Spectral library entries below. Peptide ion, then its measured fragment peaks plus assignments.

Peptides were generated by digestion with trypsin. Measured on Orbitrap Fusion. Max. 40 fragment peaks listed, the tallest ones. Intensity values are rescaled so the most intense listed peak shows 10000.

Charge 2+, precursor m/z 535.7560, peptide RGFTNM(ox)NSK
129.102  1154 [y1-H2O+]; 130.086  447 [y1-NH3+]; 147.112  512 [y1+]; 157.108  199; 167.054  229; 173.451  927; 203.102  287; 216.134  349 [y2-H2O+]
221.086  198; 226.120  268; 234.145  669 [y2+]; 281.051  266; 299.061  879; 348.185  243 [y3+]; 357.215  248; 378.678  215
415.035  547; 462.698  321 [b8++]; 468.238  278; 486.240  218; 487.238  235; 494.751  400; 495.245  1533; 503.756  10000 [prec-CH4SO++]
504.751  255; 518.734  327; 526.748  545 [prec-H2O++]; 527.244  1135 [prec-NH3++]; 528.731  239; 548.288  309 [a5+]; 576.286  605 [b5+]; 614.362  221
632.271  262; 713.427  378; 723.317  379 [b6+]; 773.366  471 [b7-CH4SO+]; 826.513  469; 837.355  388 [b7+]; 860.402  240; 924.389  285 [b8+]
Certainty: 0.99

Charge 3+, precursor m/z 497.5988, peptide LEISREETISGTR
129.102  510; 136.075  147; 173.424  110; 175.119  227 [y1+]; 197.128  142; 199.180  280; 215.139  2168 [a2+]; 243.134  1370 [b2+]
333.188  304 [y3+]; 420.220  1564 [y4+]; 475.260  111; 524.772  163 [y9++]; 533.304  524 [y5+]; 559.283  134 [y10-H2O++]; 568.288  2145 [y10++]; 593.811  111
602.818  145; 604.300  112; 615.310  237; 615.825  657 [y11-H2O++]; 624.831  10000 [y11++]; 634.351  393 [y6+]; 680.346  1006 [y12-H2O++]; 682.380  104
682.878  129; 689.351  4807 [y12++]; 694.329  110; 698.347  118; 716.357  251; 728.378  114; 730.421  113; 746.418  154
763.392  164 [y7+]; 767.367  576; 829.440  179 [a7+]; 845.396  122; 857.434  208 [b7+]; 892.436  192 [y8+]; 940.471  265 [b8-H2O+]; 958.480  569 [b8+]
Certainty: 0.99

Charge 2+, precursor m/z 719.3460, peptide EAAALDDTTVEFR
129.102  720; 143.081  358 [internal-AA]; 155.081  528; 157.133  576 [internal-AL-CO]; 173.092  1116 [a2+]; 175.119  815 [y1+]; 183.076  748 [b2-H2O+]; 185.128  303 [internal-AL]
201.087  1791 [b2+]; 214.119  345 [internal-AAA]; 226.118  1433; 254.113  1879 [b3-H2O+]; 272.124  2637 [b3+]; 297.156  1603; 300.155  299 [internal-ALD]; 314.171  309
315.167  392 [a4+]; 322.187  1707 [y2+]; 325.151  3030 [b4-H2O+]; 343.161  1649 [b4+]; 375.130  367; 385.209  358; 410.239  300; 411.224  398
428.251  557 [a5+]; 438.235  516 [b5-H2O+]; 451.231  1320 [y3+]; 456.245  464 [b5+]; 548.269  291 [y9++]; 550.299  1001 [y4+]; 651.346  1342 [y5+]; 752.394  2659 [y6+]
842.451  494; 849.412  283 [y7-H2O+]; 867.422  3452 [y7+]; 964.438  736 [y8-H2O+]; 982.448  10000 [y8+]; 1095.532  5723 [y9+]; 1166.568  2686 [y10+]; 1237.603  1168 [y11+]
Certainty: 0.99